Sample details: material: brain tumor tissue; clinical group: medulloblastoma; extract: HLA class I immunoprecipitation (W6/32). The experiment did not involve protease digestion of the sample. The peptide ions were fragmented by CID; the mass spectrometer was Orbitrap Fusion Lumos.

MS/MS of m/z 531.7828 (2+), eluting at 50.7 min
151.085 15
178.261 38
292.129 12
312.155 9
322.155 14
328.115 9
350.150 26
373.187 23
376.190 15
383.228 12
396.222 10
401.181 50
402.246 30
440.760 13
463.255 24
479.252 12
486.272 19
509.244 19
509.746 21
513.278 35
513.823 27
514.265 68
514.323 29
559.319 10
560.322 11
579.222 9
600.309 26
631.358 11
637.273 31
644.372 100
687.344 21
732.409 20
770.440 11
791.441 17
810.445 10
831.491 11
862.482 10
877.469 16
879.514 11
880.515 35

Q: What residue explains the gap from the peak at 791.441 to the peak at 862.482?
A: The residue matching the gap of 71.041 is alanine (A), residue mass 71.037.

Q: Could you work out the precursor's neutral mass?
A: Subtract 1.00728 from the m/z and multiply the result by 2: 1061.551 Da.

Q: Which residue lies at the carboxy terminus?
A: Arginine, symbol R.

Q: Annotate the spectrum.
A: y6^2 = 396.222; b4-H2O = 401.181; y3 = 402.246; y4-H2O = 513.278; b5-H2O = 514.265; y5 = 644.372; y6 = 791.441; y7 = 862.482

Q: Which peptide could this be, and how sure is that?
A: EAAFIENLR
Confidence: secure

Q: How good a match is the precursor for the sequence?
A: Using the theoretical m/z of 531.7826, one obtains an error of +0.5 ppm.

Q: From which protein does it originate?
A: Unconventional myosin-Ic (MYO1C, O00159), residues 60 to 68.